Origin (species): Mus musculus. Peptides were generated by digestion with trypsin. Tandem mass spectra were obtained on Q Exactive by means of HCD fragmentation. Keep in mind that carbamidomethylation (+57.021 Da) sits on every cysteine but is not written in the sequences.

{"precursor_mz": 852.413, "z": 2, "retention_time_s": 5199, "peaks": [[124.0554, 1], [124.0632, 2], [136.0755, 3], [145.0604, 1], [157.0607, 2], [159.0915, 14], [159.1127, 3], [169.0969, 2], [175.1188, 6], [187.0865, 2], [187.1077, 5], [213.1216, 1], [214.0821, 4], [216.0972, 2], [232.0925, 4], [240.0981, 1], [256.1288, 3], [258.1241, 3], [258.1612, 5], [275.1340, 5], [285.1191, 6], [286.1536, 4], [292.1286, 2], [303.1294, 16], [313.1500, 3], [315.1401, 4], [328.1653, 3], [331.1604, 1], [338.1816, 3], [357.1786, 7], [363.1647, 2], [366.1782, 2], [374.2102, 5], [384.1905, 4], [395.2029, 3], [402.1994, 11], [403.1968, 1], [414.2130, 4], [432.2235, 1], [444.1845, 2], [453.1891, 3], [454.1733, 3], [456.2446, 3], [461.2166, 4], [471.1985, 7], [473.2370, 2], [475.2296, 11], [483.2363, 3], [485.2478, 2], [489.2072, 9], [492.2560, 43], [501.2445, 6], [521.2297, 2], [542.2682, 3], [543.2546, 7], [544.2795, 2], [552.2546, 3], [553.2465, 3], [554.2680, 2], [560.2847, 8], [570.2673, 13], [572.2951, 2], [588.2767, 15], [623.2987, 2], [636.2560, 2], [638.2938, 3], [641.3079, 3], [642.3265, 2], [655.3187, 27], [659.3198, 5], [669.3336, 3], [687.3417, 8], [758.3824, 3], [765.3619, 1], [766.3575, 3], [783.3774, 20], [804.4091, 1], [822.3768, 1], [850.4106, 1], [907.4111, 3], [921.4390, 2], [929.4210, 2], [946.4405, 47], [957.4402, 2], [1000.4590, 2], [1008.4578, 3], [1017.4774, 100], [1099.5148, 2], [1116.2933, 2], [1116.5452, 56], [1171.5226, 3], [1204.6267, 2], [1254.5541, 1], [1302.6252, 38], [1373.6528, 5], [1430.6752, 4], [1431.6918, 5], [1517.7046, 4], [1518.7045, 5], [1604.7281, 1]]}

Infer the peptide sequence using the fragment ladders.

The precursor ion at m/z 852.413 carries charge 2+, so its neutral mass is 1702.811 Da.

From the C-terminus, the y series, with water plus one proton (19.018) as its origin:
y1 175.1188: +156.1010 = R
y2 338.1816: +163.0628 = Y
y3 395.2029: +57.0213 = G
y4 492.2560: +97.0531 = P
y5 655.3187: +163.0627 = Y
y6 783.3774: +128.0587 = Q
y7 946.4405: +163.0631 = Y
y8 1017.4774: +71.0369 = A
y9 1116.5452: +99.0678 = V
y10 1302.6252: +186.0800 = W
y11 1373.6528: +71.0276 = A
y12 1430.6752: +57.0224 = G
y13 1517.7046: +87.0294 = S
Subtracting the last y ion from MH+: 186.11 = a gap that fits S + V (order open)

For the b series, read from the N-terminus and start from a proton (1.007):
b2 187.1077: +186.1004 = a gap that fits S + V (order open)
b4 331.1604: +144.0527 = a gap that fits G + S (order open)
b5 402.1994: +71.0390 = A
b6 588.2767: +186.0773 = W
b7 687.3417: +99.0650 = V
b8 758.3824: +71.0407 = A
b9 921.4390: +163.0566 = Y

Sequence with mass gaps: <gap 186.1004>SGAWVAYQYPGYR.

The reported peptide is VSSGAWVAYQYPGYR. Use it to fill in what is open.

Gap 186.1004 -> VS (186.100)
Peptide mass: 1702.810 Da (calculated).

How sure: 0.99
Peak assignments: y8 = 1017.48 | y9 = 1116.55 | y7 = 946.44 | y4 = 492.26 | y10 = 1302.63 | y5 = 655.32 | y6 = 783.38 | SSGA internal = 303.13 | b6 = 588.28 | W immonium = 159.09 | b6-H2O = 570.27 | y4-NH3 = 475.23 | b5 = 402.20 | b7 = 687.34 | a6 = 560.28 | y1 = 175.12 | y11 = 1373.65 | b2 = 187.11 | y13 iso1 = 1518.70 | WV-CO internal = 258.16 | y12 = 1430.68 | GAWV internal = 414.21 | WV internal = 286.15 | SSG internal = 232.09 | b5-H2O = 384.19 | y13 = 1517.70 | SSG-H2O internal = 214.08 | b8 = 758.38 | b7-H2O = 669.33 | y5-NH3 = 638.29 | b3-H2O = 256.13 | y3 = 395.20 | y6-NH3 = 766.36 | y2 = 338.18 | b4-H2O = 313.15 | AW internal = 258.12 | a2 = 159.11 | Y immonium = 136.08 | b2-H2O = 169.10 | SGA internal = 216.10 | AYQ internal = 363.16 | y8-NH3 = 1000.46 | YQ internal = 292.13 | b9 = 921.44 | y9-NH3 = 1099.51 | y7-NH3 = 929.42 | b4 = 331.16 | SG internal = 145.06
Probable co-eluting peptide: GTDIM[+15.9949]YTGTLDCWR [z=2] - y3 = 521.23 | y4 = 636.26 | y7 = 907.41 | y8 = 1008.46 | y9 = 1171.52